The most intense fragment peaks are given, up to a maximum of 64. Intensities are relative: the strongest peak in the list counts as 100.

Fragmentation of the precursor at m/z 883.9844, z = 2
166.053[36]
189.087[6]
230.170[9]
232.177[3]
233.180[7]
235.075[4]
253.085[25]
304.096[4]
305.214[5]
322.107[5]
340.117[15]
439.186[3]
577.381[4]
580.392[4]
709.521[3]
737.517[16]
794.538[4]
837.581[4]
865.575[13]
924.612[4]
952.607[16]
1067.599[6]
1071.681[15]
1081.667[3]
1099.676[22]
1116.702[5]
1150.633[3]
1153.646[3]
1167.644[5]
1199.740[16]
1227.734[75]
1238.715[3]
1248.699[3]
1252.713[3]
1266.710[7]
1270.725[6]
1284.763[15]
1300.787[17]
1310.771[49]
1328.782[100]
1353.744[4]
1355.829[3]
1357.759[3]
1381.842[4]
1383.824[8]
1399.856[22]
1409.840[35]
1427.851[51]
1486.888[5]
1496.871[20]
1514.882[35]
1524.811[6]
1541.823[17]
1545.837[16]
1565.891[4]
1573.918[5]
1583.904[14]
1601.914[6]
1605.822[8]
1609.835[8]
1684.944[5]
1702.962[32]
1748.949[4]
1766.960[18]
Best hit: [+304.2071]-K[+304.2071]GASFQTVSSM[+15.9949], 0.99
PTMs: a TMTpro tag on the N-terminus, a TMTpro tag on K1 and oxidation on M11 | Formula: C64[13C]14H129N15[15N]4O24S | Calculated monoisotopic mass: 1765.9530 Da | Precursor error: +0.7 ppm | Matched intensity: 76% | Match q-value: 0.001 | From protein: Myosin heavy chain, cardiac muscle isoform isoform X3 (LOC103050634, A0A9F2QWV4) | Residues: 730-740 | Neutral mass: 1765.954 Da | Termini: one end was not made by the enzyme | Order taken from the database: none
Explained peaks:
166.053  y1
189.087  y2-CH4SO
235.075  y2-H2O
253.085  y2
305.214  tag ion
322.107  y3-H2O
340.117  y3
439.186  y4
709.521  a1
737.517  b1
794.538  b2
837.581  a3
865.575  b3
924.612  a4
952.607  b4
1071.681  a5
1081.667  b5-H2O
1099.676  b5
1199.740  a6
1227.734  b6
1300.787  a7
1310.771  b7-H2O
1328.782  b7
1399.856  a8
1409.840  b8-H2O
1427.851  b8
1486.888  a9
1496.871  b9-H2O
1514.882  b9
1573.918  a10
1583.904  b10-H2O
1601.914  b10
1766.960  prec

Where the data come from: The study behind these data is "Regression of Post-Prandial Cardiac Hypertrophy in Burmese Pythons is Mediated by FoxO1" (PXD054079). The specimen is from Python bivittatus. Sample details: material: heart ventricle tissue; mixed: pooled feeding timepoints (TMT multiplex). Protease used: trypsin. The instrument was Q Exactive HF-X. Fragment peaks have been charge-reduced to 1+ wherever their charge could be determined.